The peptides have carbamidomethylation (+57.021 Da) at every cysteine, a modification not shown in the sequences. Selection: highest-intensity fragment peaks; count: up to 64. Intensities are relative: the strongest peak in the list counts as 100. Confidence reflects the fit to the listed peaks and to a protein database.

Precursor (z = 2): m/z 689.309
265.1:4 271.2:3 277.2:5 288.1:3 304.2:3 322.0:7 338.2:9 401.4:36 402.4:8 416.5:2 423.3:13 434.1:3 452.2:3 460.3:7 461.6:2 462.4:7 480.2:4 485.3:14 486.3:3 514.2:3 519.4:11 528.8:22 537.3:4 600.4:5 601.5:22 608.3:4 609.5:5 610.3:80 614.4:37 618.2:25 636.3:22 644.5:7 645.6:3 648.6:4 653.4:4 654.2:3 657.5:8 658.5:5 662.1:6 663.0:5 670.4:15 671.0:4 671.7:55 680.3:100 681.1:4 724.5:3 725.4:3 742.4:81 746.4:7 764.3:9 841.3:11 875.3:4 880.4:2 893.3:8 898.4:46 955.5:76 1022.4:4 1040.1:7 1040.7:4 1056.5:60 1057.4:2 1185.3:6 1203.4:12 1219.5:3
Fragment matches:
y2+	338.2
y3+	485.3
y4+	614.4
y5+	742.4
y6+	841.3
y7+	898.4
y8+	955.5
y9+	1056.5
y9++	528.8
y10+	1219.5
y10++	610.3
b4+	423.3
b5+	480.2
b6+	537.3
b7+	636.3
b8+	764.3
b9+	893.3
b11+	1203.4
y5-NH3+	725.4
y7-H2O+	880.4
y10-H2O++	601.5
b3-H2O+	304.2
b6-H2O+	519.4
b7-H2O+	618.2
b8-H2O+	746.4
b9-H2O+	875.3
b10-H2O+	1022.4
b11-H2O+	1185.3
a5+	452.2
a7+	608.3
precursor-H2O++	680.3
y3+ isotope	486.3
y9+ isotope	1057.4
Putative peptide: SAYTGGVQEM[+15.9949]YR - almost certain, 99%
Mods: oxidation on M10
Chemical formula: C58H88N16O21S
Bond coverage: 10 of 11
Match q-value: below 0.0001
Precursor neutral mass: 1376.603 Da

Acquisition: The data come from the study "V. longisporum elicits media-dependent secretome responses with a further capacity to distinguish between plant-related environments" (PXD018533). Sample species: Verticillium longisporum. Sample details: strain: Vl43; material: culture supernatant (exoproteome); medium: simulated xylem medium; time: 4 days in test medium after 4 days pre-culture. Digested with trypsin. MS/MS on LTQ Orbitrap Velos, fragmentation by CID. Low-resolution MS/MS; allow 0.5 m/z on fragment masses.